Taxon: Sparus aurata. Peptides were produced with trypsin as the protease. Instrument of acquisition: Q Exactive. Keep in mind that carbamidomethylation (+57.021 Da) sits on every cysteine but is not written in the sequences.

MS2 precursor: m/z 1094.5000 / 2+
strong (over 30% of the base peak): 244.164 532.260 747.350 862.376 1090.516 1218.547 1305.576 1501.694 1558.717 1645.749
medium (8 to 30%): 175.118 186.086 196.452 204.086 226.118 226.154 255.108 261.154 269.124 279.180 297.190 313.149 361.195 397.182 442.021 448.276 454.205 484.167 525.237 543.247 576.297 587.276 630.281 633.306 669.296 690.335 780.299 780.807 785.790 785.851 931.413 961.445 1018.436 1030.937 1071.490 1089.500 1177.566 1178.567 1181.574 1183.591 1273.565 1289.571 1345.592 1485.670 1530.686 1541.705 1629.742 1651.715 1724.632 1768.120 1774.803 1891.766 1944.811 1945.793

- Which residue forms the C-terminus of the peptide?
  Arginine (R).

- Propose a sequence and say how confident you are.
  AAAGGSQSGPVSEQVDGGTGNWR
Posterior probability: 99%

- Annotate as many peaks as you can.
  {"175.12": "y1", "361.20": "y2", "532.26": "y4", "633.31": "y5", "690.34": "y6", "747.35": "y7", "862.38": "y8", "961.45": "y9", "1089.50": "y10", "1218.55": "y11", "1305.58": "y12", "1501.69": "y14", "1558.72": "y15", "1645.75": "y16", "543.25": "b7", "630.28": "b8", "1071.49": "y10-H2O", "397.18": "b6-H2O", "525.24": "b7-H2O", "669.30": "b9-H2O", "186.09": "int AGG"}

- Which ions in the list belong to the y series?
  y1, y2, y4, y5, y6, y7, y8, y9, y10, y11, y12, y14, y15 and y16.

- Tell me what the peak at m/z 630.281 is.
  The peak at m/z 630.281 is assigned to b8, which represents the first 8 residues (AAAGGSQS), charge 1+.